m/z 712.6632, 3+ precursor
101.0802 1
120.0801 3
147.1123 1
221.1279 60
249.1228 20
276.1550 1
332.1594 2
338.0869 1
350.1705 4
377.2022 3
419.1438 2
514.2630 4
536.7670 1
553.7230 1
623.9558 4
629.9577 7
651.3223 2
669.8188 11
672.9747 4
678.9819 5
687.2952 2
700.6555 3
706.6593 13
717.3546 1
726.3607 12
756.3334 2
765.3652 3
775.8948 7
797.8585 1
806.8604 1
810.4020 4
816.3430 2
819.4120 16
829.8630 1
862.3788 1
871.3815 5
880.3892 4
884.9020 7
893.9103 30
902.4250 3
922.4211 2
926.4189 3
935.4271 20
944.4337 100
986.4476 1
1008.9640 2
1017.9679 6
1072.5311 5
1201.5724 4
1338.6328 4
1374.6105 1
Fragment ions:
147.1123	y(1) +K
276.1550	y(2) +E
377.2022	y(3) +T
514.2630	y(4) +H
651.3223	y(5) +H
765.3652	y(6) +N
902.4250	y(7) +H
1072.5311	y(9) +GL
536.7670	y(9)^2
1201.5724	y(10) +E
1338.6328	y(11) +H
669.8188	y(11)^2
726.3607	y(12)^2 +L
775.8948	y(13)^2 +V
819.4120	y(14)^2 +S
893.9103	y(15)^2 +C[+45.9877]
944.4337	y(16)^2 +T
629.9577	y(16)^3
1017.9679	y(17)^2 +F
678.9819	y(17)^3
249.1228	b(2) +TF
350.1705	b(3) +T
880.3892	b(15)^2
717.3546	y(12)-H2O^2
810.4020	y(14)-H2O^2
884.9020	y(15)-H2O^2
1008.9640	y(17)-H2O^2
332.1594	b(3)-H2O
871.3815	b(15)-H2O^2
221.1279	a(2)
706.6593	precursor-H2O^3
338.0869	int TC[+45.9877]S
120.0801	F immonium
Assignment: TFTC[+45.9877]SVLHEGLHNHHTEK
ID confidence: 99%
Elemental formula: C91H138N28O28S2
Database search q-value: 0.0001
Observed mass: 2134.968 Da
Peptide ends: one end was not made by the enzyme
Stretches of unproven order: G10-L11

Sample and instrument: Cleavage enzyme: trypsin. Data were collected on LTQ Orbitrap Elite.